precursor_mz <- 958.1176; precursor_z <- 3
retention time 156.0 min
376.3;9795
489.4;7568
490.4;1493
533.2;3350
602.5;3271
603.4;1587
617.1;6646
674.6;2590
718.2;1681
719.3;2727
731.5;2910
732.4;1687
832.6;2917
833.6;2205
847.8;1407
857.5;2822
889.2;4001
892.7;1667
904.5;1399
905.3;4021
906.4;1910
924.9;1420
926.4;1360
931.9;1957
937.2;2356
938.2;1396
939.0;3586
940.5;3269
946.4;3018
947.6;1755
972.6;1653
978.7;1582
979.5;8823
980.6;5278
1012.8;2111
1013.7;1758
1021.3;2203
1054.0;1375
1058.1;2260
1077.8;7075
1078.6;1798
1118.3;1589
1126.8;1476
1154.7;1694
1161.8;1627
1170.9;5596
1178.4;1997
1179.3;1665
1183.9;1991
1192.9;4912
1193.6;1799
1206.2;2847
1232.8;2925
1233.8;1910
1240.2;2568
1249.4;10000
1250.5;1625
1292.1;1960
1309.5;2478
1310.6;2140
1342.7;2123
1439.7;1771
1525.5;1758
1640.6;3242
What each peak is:
mz,ion
376.3,y1
489.4,y2
490.4,y2 13C
533.2,b5
602.5,y3
603.4,y3 13C
617.1,y9++
674.6,y10++
718.2,y11++
719.3,b7
731.5,y4
732.4,y4 13C
832.6,y5
904.5,y14++
905.3,b8
906.4,b8 13C
979.5,y6
980.6,y6 13C
1021.3,b18++
1077.8,y16++
1161.8,y18-H2O++
1170.9,y18++
1178.4,b10
1179.3,b10 13C
1192.9,b21++
1206.2,y19++
1232.8,y9
1233.8,y9 13C
1240.2,b22-H2O++
1249.4,b22++
1292.1,y21++
1309.5,b11
1310.6,b11 13C
1525.5,b13
1640.6,b14
Matches:
#1 (+42.01)-M(+15.99)TGNAGEWC(+57.02)LMESDPGVFTELIK(+229.16) | 99%
Modifications: acetylation on the N-terminus, oxidation on M1, carbamidomethylation on C9 and a TMT 6/10/11-plex tag on K23
Formula: C122[13C]4H195N28[15N]O41S3
Mass error: -0.8 ppm
Explained intensity: 68%
Taxon: Homo sapiens
Observed mass: 2871.331 Da

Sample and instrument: This sample is of Homo sapiens origin. Recorded for this sample: fraction: 2. The proteins had been digested by trypsin. Mass spectrometer: Orbitrap Fusion Lumos. Fragmentation method: CID. Expect fragment mass errors of up to 0.5 m/z.